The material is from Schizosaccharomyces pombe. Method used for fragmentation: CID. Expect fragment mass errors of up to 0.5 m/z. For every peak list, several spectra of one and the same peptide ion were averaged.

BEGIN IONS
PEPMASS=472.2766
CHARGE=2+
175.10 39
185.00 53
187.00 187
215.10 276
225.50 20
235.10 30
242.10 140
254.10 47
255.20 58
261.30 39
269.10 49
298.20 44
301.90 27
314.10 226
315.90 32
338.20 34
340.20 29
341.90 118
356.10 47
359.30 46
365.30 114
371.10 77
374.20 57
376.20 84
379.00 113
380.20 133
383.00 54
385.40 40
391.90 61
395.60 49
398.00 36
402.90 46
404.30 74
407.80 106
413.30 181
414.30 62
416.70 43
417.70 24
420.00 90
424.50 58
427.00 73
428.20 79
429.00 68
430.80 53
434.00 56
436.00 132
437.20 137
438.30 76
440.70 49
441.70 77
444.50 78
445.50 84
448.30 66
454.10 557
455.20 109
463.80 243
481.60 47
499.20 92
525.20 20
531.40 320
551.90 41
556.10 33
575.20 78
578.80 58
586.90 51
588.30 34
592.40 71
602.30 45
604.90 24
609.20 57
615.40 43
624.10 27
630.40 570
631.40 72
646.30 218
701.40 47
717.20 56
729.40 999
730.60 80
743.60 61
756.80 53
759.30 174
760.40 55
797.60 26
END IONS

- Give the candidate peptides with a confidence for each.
  DVVVGDIVK
Match confidence: 98%
Lower-ranked matches: n/a

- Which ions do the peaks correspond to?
  729.40  y7
630.40  y6
531.40  y5
215.10  b2
314.10  b3
187.00  a2
413.30  b4
365.30  y7²⁺
730.60  y7 M+1
631.40  y6 M+1
414.30  b4 M+1
359.30  y3